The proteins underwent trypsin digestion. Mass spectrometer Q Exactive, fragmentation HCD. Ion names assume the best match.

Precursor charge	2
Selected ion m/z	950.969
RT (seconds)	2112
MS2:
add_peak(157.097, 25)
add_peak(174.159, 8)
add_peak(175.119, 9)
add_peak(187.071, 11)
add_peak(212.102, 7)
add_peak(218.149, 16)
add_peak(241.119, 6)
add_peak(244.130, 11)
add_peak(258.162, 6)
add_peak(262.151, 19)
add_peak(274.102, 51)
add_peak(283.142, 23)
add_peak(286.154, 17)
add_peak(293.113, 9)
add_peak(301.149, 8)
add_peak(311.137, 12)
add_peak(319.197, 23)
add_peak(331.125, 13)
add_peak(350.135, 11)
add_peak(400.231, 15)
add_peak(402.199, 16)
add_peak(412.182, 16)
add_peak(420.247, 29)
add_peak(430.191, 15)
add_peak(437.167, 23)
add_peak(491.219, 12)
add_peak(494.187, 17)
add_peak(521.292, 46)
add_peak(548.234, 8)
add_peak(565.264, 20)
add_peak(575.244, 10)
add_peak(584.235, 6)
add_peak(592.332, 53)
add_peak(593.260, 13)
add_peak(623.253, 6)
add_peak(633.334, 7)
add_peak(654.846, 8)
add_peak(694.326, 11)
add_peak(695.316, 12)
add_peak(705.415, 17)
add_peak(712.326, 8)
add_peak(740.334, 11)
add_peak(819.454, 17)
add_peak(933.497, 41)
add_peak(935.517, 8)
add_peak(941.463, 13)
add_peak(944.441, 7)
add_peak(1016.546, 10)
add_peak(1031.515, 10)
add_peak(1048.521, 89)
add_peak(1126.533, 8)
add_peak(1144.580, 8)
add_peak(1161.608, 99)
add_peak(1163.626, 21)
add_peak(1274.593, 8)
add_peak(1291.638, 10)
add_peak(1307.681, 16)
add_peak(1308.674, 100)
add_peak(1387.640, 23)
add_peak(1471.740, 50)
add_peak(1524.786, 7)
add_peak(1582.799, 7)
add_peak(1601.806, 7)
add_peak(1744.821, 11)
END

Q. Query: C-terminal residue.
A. K (lysine).

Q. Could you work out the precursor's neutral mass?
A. A neutral mass of 1899.923 Da follows from (m/z − 1.00728) × 2.

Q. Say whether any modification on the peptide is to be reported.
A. None to report.

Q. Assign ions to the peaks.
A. 218.149 y2 +AK; 319.197 y3 +T; 420.247 y4 +T; 521.292 y5 +T; 592.332 y6 +A; 705.415 y7 +L; 819.454 y8 +N; 933.497 y9 +N; 1048.521 y10 +D; 1161.608 y11 +L; 1308.674 y12 +F; 654.846 y12^2+; 1471.740 y13 +Y; 1744.821 y16 +SGE; 157.097 b2 +GV; 244.130 b3 +S; 301.149 b4 +G; 430.191 b5 +E; 593.260 b6 +Y; 740.334 b7 +F; 1144.580 y11-NH3; 1291.638 y12-NH3; 283.142 b4-H2O; 412.182 b5-H2O; 575.244 b6-H2O; 402.199 a5; 565.264 a6; 712.326 a7; 187.071 internal GE; 274.102 internal SGE; 293.113 internal EY; 311.137 internal YF; 350.135 internal GEY; 437.167 internal SGEY

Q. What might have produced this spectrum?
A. GVSGEYFLDNNLATTTAK
Probability correct: 99%

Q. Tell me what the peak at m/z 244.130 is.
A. At m/z 244.130: b3, corresponding to the first 3 residues (GVS), charge 1+.